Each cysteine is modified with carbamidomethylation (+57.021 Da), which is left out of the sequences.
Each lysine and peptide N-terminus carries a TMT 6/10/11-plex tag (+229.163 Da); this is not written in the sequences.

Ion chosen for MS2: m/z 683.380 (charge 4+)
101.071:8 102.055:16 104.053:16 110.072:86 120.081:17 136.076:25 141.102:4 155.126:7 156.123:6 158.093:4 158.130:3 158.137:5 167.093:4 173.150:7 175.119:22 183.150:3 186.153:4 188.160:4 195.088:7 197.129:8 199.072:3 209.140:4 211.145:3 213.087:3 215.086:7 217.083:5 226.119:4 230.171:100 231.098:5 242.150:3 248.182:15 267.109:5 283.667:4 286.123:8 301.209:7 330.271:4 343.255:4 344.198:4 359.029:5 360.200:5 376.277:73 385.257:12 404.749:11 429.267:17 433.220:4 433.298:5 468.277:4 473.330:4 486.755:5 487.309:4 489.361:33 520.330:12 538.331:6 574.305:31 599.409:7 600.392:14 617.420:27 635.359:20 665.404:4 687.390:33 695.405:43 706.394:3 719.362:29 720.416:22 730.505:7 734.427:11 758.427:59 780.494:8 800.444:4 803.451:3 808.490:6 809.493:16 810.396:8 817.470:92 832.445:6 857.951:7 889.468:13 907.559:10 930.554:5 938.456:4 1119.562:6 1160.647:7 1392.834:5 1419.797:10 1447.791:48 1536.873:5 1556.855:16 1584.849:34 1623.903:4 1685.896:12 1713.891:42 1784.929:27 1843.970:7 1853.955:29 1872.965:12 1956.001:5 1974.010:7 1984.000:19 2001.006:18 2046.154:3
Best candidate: LCTDLEEKHEASEIQIK
Assignment confidence: 99%
Elemental formula: C110[13C]12H203N26[15N]3O38S; Monoisotopic mass: 2729.4878 Da; Matched intensity: 47%; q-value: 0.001; Protein match: Thyroid receptor-interacting protein 11 (TRIP11, Q15643); Location: 74-90; Organism: Homo sapiens; Measured neutral mass: 2729.491 Da; Order taken from the database: C2-D4, E6-K8, S12-E13
Fragment annotation:
| m/z | ion |
|---|---|
| 101.071 | imm(Q) |
| 102.055 | imm(E) |
| 110.072 | imm(H) |
| 230.171 | cleaved tag |
| 343.255 | b1 |
| 376.277 | y1 |
| 489.361 | y2 |
| 599.409 | y3-H2O |
| 600.392 | y3-NH3 |
| 617.420 | y3 |
| 695.405 | int. KHEA |
| 719.362 | b4 |
| 730.505 | y4 |
| 832.445 | b5 |
| 1419.797 | a8 |
| 1447.791 | b8 |
| 1556.855 | a9 |
| 1584.849 | b9 |
| 1685.896 | a10 |
| 1713.891 | b10 |
| 1784.929 | b11 |
| 1853.955 | b12-H2O |
| 2001.006 | b13 |

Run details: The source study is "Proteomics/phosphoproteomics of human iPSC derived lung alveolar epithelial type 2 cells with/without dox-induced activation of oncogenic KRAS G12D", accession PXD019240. The sample under study is from Homo sapiens. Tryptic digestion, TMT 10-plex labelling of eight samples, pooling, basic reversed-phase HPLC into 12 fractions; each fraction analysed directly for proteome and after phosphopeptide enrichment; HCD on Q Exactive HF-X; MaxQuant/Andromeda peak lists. Recorded for this sample: strain: iPSC line with NKX2-1 GFP and SFTPC tdTomato reporters; material: iPSC-derived alveolar epithelial type 2 cells; genotype: doxycycline-inducible KRAS G12D in AAVS1; extract: whole proteome; tmt mix: doxycycline vs vehicle. Protein cleavage by trypsin. Acquisition was done on Q Exactive HF-X. Fragment m/z values are singly charged equivalents where a charge could be assigned, and as recorded otherwise.